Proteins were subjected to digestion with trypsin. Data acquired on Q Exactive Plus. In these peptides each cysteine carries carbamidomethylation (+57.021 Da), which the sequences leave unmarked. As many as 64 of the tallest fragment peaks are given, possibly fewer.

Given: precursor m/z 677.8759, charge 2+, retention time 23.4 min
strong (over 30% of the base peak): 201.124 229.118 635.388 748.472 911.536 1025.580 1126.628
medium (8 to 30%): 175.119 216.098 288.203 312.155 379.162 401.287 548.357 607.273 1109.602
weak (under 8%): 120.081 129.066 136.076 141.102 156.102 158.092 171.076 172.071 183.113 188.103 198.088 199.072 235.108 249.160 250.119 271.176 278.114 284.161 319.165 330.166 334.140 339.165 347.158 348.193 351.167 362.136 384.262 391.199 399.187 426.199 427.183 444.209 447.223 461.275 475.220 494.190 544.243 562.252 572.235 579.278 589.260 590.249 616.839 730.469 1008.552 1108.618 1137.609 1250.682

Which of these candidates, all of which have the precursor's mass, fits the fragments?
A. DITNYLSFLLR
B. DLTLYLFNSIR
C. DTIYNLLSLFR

Select A (DITNYLSFLLR). Matched b and y ion counts: 13 for A, 6 for B and 6 for C.

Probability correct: 0.99
Peak identities:
175.119  y(1)
288.203  y(2)
401.287  y(3)
548.357  y(4)
635.388  y(5)
748.472  y(6)
911.536  y(7)
1025.580  y(8)
1126.628  y(9)
229.118  b(2)
330.166  b(3)
444.209  b(4)
607.273  b(5)
158.092  y(1)-NH3
271.176  y(2)-NH3
384.262  y(3)-NH3
1008.552  y(8)-NH3
1108.618  y(9)-H2O
1109.602  y(9)-NH3
312.155  b(3)-H2O
426.199  b(4)-H2O
427.183  b(4)-NH3
589.260  b(5)-H2O
590.249  b(5)-NH3
201.124  a(2)
579.278  a(5)
188.103  TN-CO internal
198.088  TN-H2O internal
216.098  TN internal
235.108  SF internal
250.119  NY-CO internal
278.114  NY internal
348.193  LSF internal
379.162  TNY internal
391.199  NYL internal
461.275  LSFL internal
120.081  imm F
136.076  imm Y